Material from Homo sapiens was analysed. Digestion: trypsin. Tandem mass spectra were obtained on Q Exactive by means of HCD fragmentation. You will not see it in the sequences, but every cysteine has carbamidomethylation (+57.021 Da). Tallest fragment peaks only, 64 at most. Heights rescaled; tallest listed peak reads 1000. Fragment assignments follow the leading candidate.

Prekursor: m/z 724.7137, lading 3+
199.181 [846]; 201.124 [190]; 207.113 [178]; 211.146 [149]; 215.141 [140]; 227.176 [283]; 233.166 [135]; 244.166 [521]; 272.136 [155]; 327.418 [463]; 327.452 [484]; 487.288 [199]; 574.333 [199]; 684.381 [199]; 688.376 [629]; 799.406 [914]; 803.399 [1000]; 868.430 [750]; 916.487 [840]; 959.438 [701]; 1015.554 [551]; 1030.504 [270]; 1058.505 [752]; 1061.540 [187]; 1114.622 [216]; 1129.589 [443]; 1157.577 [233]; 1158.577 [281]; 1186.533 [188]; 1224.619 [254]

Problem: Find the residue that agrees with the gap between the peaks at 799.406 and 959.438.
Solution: The difference is 160.032, which corresponds to cysteine (C) with carbamidomethylation, residue mass 160.031.

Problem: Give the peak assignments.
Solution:
mz,ion
574.333,y5
688.376,y6 +N
803.399,y7 +D
916.487,y8 +L
1015.554,y9 +V
1114.622,y10 +V
684.381,b6
799.406,b7 +D
959.438,b8 +C
1058.505,b9 +V
1157.577,b10 +V
272.136,y2-NH3
215.141,int LT
1158.577,b10 isotope

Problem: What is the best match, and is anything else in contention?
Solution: RLTQNADCVVVLDNTALNR (0.99)

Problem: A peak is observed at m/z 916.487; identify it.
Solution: The annotation at m/z 916.487 is y8, which stands for the last 8 residues (LDNTALNR), charge 1+.